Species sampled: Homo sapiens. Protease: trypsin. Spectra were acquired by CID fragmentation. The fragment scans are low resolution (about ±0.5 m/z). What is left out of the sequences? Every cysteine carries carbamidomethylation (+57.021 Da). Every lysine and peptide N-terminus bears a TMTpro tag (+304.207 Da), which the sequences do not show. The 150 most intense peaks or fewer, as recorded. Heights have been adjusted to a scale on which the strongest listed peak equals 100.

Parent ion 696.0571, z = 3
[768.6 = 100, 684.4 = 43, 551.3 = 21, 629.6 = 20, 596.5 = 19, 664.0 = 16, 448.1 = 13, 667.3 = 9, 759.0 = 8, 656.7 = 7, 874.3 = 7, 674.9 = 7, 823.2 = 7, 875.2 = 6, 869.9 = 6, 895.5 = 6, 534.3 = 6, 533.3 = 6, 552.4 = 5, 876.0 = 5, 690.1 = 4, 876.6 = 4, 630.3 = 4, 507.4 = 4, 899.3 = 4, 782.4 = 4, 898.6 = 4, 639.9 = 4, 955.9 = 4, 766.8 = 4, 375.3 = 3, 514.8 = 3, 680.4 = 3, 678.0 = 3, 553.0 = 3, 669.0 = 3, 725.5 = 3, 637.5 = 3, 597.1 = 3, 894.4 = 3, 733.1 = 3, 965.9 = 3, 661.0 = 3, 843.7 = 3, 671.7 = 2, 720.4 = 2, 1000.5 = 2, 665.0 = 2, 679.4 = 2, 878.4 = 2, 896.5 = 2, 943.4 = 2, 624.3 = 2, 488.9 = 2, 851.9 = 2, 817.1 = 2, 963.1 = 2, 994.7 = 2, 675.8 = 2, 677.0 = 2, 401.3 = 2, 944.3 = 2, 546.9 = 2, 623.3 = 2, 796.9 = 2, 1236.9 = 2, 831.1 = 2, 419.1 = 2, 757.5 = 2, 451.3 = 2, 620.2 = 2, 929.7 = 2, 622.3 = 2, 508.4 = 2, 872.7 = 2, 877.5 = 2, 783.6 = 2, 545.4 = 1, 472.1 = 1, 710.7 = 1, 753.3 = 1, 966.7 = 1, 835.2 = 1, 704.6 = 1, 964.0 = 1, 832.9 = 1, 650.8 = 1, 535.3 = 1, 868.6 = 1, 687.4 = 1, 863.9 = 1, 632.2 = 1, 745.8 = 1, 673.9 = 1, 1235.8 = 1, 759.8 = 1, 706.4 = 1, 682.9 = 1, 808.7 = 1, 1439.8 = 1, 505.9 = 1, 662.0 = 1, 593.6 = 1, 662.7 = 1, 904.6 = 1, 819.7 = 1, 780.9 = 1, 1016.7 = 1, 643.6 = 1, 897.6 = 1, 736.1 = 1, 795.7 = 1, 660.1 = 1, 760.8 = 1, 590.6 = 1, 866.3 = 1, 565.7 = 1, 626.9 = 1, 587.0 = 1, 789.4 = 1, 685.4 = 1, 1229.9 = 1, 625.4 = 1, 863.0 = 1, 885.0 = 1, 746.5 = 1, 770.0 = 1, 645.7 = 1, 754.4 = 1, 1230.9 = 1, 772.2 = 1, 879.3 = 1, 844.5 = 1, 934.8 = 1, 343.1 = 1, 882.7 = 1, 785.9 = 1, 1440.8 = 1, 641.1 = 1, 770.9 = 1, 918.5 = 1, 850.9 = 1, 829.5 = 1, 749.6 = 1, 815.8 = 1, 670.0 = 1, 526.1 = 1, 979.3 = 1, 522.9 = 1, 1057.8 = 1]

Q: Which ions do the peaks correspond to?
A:
mz,ion
551.3,y(5)
679.4,y(7)
895.5,y(9)
596.5,b(5)^2+
733.1,b(8)^2+
768.6,b(9)^2+
817.1,b(10)^2+
898.6,b(11)^2+
533.3,y(5)-H2O
552.4,y(5) M+1
896.5,y(9) M+1

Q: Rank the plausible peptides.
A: KVQQVSEGAPYNGT
ID confidence: very strong, 99%

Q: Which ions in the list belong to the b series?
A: b5, b8, b9, b10 and b11.

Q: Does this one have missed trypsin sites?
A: After K1; 1 in total.